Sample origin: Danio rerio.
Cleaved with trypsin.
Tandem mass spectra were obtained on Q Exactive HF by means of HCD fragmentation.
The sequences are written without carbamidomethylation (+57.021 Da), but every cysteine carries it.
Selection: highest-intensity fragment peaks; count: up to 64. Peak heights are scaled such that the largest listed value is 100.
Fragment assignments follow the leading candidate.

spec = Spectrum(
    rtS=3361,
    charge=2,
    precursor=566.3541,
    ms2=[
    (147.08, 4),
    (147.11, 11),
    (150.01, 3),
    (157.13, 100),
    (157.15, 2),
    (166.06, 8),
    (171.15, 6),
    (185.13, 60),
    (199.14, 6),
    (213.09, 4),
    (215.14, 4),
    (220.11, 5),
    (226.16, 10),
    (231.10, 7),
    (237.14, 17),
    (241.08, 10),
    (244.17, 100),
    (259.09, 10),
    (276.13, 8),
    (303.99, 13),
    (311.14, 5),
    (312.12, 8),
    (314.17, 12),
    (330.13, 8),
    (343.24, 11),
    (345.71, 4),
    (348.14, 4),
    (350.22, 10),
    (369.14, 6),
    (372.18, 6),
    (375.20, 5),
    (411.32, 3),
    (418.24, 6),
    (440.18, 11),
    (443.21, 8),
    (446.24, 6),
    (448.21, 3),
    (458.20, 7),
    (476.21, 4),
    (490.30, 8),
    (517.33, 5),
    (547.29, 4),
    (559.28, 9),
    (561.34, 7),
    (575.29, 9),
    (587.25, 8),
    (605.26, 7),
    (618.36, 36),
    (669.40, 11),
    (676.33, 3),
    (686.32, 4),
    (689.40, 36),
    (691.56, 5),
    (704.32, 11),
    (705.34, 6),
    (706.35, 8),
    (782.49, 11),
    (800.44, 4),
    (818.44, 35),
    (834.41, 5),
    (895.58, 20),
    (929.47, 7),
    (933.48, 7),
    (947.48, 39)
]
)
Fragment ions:
237.14 → b2
350.22 → b3
669.40 → y6
782.49 → y7
895.58 → y8
Suggested sequence: VHLIVQVPAR (0.90)
PTMs: none
Monoisotopic mass: 1130.6924 Da
Error: +1.1 ppm
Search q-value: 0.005
From protein: Opioid-binding protein/cell adhesion molecule precursor (opcml, Q642G9)
Location: 125-134
Precursor neutral mass: 1130.694 Da
Residues the ladder does not order: V1-H2, V5-R10